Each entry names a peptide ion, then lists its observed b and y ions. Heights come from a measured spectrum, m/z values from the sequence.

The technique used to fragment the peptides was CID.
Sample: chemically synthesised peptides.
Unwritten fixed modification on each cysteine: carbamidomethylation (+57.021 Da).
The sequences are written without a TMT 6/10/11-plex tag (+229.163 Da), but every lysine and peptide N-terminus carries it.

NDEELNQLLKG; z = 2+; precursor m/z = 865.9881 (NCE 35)
344.2131 5 [b1+], 433.2972 18 [y2+],
459.2401 31 [b2+], 546.3813 15 [y3+],
572.3504 2 [y8++], 588.2827 15 [b3+],
659.4653 12 [y4+], 694.3851 9 [y10++],
717.3253 20 [b4+], 787.5239 18 [y5+],
828.4720 100 [b10++], 830.4093 17 [b5+],
901.5668 15 [y6+], 944.4523 12 [b6+],
1014.6509 15 [y7+], 1072.5109 15 [b7+],
1143.6935 15 [y8+], 1185.5948 18 [b8+],
1272.7361 26 [y9+], 1298.6790 18 [b9+],
1387.7631 6 [y10+]

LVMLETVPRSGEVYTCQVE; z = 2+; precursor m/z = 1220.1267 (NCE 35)
343.2543 4 [b1+], 442.3227 20 [b2+],
535.2181 1 [y4+], 573.3632 26 [b3+],
634.8835 2 [b9++], 636.2657 1 [y5+],
686.4473 21 [b4+], 706.9103 1 [b11++],
762.3616 1 [y13++], 771.4316 12 [b12++],
799.3291 2 [y6+], 815.4898 33 [b5+],
820.9658 4 [b13++], 898.3975 25 [y7+],
902.4974 8 [b14++], 916.5375 27 [b6+],
933.9487 1 [y16++], 953.0213 8 [b15++],
999.4690 8 [y17++], 1015.6059 21 [b7+],
1033.0366 8 [b16++], 1049.0032 2 [y18++],
1097.0659 100 [b17++], 1112.6587 4 [b8+],
1146.6001 83 [b18++], 1171.4935 6 [y10+],
1268.7598 5 [b9+], 1327.5947 5 [y11+],
1355.7919 4 [b10+], 1412.8132 2 [b11+],
1424.6475 73 [y12+], 1523.7158 11 [y13+],
1541.8558 8 [b12+], 1624.7635 23 [y14+],
1640.9243 12 [b13+], 1753.8062 14 [y15+],
1803.9877 8 [b14+], 1866.8903 9 [y16+],
1905.0353 3 [b15+], 1997.9307 11 [y17+]

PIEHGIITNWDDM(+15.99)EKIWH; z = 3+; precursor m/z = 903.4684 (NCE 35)
342.1561 18 [y2+], 353.7079 8 [b4++],
382.2186 18 [b5++], 438.7607 21 [b6++],
440.3070 11 [b2+], 455.2401 8 [y3+],
471.2740 3 [y5++], 495.3027 11 [b7++],
544.7916 11 [y6++], 545.8265 5 [b8++],
569.3496 21 [b3+], 602.8480 29 [b9++],
659.8186 5 [y8++], 695.8876 18 [b10++],
706.4086 18 [b4+], 753.4011 26 [b11++],
763.4300 18 [b5+], 809.8797 11 [y10++],
810.9146 18 [b12++], 812.4980 18 [y4+],
860.4036 8 [y11++], 876.5141 87 [b6+],
884.4323 16 [b13++], 916.9456 5 [y12++],
941.5406 11 [y5+], 948.9536 5 [b14++],
973.4876 3 [y13++], 989.5981 24 [b7+],
1001.9984 5 [y14++], 1070.5278 16 [y15++],
1088.5760 5 [y6+], 1090.6458 5 [b8+],
1127.5825 34 [b15++], 1135.0491 5 [y16++],
1184.1246 87 [b16++], 1203.6029 8 [y7+],
1204.6887 16 [b9+], 1277.1642 100 [b17++],
1318.6299 8 [y8+], 1504.7092 5 [y9+],
1505.7950 13 [b11+], 1620.8219 13 [b12+]

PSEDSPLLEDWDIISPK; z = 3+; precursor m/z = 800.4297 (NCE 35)
327.2230 1 [b1+], 376.2757 39 [y1+],
393.7680 4 [y5++], 414.2550 3 [b2+],
451.2814 3 [y6++], 473.3285 90 [y2+],
543.2976 4 [b3+], 544.3211 6 [y7++],
560.3605 57 [y3+], 658.3245 15 [b4+],
666.3558 3 [y9++], 673.4446 50 [y4+],
722.8979 22 [y10++], 745.3566 22 [b5+],
779.4399 100 [y11++], 786.5287 15 [y5+],
842.4093 3 [b6+], 871.4823 6 [y13++],
901.5556 14 [y6+], 955.4934 32 [b7+],
993.5171 6 [y15++], 1037.0331 4 [y16++],
1068.5775 17 [b8+], 1087.6349 3 [y7+],
1197.6200 15 [b9+], 1202.6619 3 [y8+],
1312.6470 8 [b10+], 1444.7885 8 [y10+],
1498.7263 1 [b11+], 1613.7533 3 [b12+]

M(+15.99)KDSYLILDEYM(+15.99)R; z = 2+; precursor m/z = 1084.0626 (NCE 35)
614.2603 75 [y4+], 849.4904 50 [b3+],
1318.6348 75 [y10+], 1553.8650 100 [b9+]

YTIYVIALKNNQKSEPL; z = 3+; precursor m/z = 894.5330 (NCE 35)
393.2336 37 [b1+], 494.2812 37 [b2+],
579.8195 12 [y8++], 607.3653 50 [b3+],
758.4484 37 [y9++], 762.4837 62 [b9++],
770.4286 87 [b4+], 802.4872 25 [y5+],
814.9904 37 [y10++], 850.5090 87 [y11++],
869.4970 87 [b5+], 876.5267 37 [b11++],
907.0510 12 [y12++], 930.5458 25 [y6+],
940.5559 50 [b12++], 956.5852 37 [y13++],
982.5811 75 [b6+], 1038.1169 100 [y14++],
1044.5887 25 [y7+], 1053.6182 62 [b7+],
1094.6589 50 [y15++], 1145.1827 50 [y16++],
1158.6316 50 [y8+], 1166.7023 25 [b8+],
1227.2222 87 [b15++]

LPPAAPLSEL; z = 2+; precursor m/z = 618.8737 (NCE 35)
261.1445 2 [y2+], 343.2543 53 [b1+],
348.1765 4 [y3+], 440.3070 1 [b2+],
558.3134 77 [y5+], 608.3969 11 [b4+],
629.3505 10 [y6+], 679.4340 100 [b5+],
889.5709 14 [b7+], 894.4931 67 [y9+],
976.6029 9 [b8+], 1105.6455 2 [b9+]